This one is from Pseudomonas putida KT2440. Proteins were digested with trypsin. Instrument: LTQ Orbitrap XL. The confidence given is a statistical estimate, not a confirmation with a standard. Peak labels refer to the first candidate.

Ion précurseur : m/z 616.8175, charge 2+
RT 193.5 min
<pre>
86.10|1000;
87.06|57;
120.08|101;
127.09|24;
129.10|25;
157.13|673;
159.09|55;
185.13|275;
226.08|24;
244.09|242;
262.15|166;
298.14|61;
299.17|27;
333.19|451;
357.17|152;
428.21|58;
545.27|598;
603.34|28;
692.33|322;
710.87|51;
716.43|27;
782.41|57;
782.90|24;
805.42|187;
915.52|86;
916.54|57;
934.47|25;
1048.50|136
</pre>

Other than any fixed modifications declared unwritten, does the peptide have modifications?
None.

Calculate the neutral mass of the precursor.
Take the m/z, subtract 1.00728, multiply what remains by 2, and you get 1231.620 Da.

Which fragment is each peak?
- y2 +WK, 333.19
- y4 +PD, 545.27
- y5 +F, 692.33
- y6 +L, 805.42
- y7 +E, 934.47
- y8 +N, 1048.50
- b2 +AL, 185.13
- b3 +N, 299.17
- b4 +E, 428.21
- y1-H2O, 129.10
- a2, 157.13
- internal NE-H2O, 226.08
- internal NE, 244.09
- internal LNE, 357.17
- imm L/I, 86.10
- imm N, 87.06
- imm F, 120.08
- imm W, 159.09

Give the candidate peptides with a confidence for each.
1. ALNELFPDWK, 99%

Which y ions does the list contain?
y2, y4, y5, y6, y7 and y8.

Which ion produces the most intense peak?
m/z 86.10 is due to imm L/I, that is, the immonium ion of leucine or isoleucine.

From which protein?
Electron transfer flavoprotein-ubiquinone oxidoreductase (PP_4203, Q88F95), residues 68 to 77.

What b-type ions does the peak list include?
b2, b3 and b4.